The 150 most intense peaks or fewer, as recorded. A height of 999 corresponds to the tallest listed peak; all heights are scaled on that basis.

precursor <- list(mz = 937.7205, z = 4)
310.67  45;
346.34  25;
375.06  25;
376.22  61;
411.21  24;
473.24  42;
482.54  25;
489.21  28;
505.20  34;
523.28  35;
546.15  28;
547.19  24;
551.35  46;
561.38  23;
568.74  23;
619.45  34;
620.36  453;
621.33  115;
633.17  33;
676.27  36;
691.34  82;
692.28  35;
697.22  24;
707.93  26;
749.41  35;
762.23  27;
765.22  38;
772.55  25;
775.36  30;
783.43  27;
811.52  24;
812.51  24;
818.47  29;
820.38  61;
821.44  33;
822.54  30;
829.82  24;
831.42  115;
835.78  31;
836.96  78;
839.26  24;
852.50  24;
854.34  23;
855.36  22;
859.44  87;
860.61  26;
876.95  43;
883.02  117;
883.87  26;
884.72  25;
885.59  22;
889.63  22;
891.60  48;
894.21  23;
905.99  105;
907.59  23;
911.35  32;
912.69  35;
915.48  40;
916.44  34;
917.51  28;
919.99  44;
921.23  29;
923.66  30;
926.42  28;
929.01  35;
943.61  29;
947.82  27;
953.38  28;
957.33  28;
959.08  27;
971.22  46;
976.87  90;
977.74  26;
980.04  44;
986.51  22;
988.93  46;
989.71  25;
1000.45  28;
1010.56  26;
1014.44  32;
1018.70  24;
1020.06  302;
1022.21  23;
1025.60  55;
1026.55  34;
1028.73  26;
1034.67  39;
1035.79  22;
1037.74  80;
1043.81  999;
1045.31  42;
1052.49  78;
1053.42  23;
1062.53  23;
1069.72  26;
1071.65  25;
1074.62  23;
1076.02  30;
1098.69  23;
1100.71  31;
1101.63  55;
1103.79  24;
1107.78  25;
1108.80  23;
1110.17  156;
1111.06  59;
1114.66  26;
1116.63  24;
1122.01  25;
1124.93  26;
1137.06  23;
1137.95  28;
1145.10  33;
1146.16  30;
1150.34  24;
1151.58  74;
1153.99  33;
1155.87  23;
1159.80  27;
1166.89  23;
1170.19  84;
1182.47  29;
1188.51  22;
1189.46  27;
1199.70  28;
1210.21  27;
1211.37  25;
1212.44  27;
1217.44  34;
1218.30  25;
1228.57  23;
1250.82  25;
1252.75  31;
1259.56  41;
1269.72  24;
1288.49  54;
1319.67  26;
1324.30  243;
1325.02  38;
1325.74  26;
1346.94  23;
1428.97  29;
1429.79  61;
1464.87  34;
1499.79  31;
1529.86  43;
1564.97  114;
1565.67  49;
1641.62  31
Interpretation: RIEVEQALAHPYLEQYYDPSDEPIAEAPFK(tmt) (99%)
PTMs: a TMT 6/10/11-plex tag on K30 | Calculated mass: 3746.8671 Da | Share of listed intensity explained: 40% | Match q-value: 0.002 | From protein: Mitogen-activated protein kinase 1 (MAPK1, P28482) | Observed mass: 3746.853 Da | Order taken from the database: R1-A9, H10-D18, P19-E22, P23-A25
Marked peaks: 376.22: y1 | 523.28: y2 | 620.36: y3 | 621.33: y3 M+1 | 691.34: y4 | 692.28: y4 M+1 | 820.38: y5 | 821.44: y5 M+1 | 883.02: b22(3+) | 976.87: b25(3+) or y15-H2O(2+) | 1010.56: b9 | 1020.06: b26(3+) | 1043.81: b27(3+) or b17-H2O(2+) | 1101.63: y8 | 1110.17: b18(2+) | 1324.30: b22(2+) | 1564.97: b27(2+)

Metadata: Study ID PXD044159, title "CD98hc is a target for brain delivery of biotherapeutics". Biological source: Homo sapiens. Digestion of the proteins employed trypsin. Fragmentation by CID; spectra measured on Orbitrap Fusion. The fragment scans are low resolution (about ±0.5 m/z).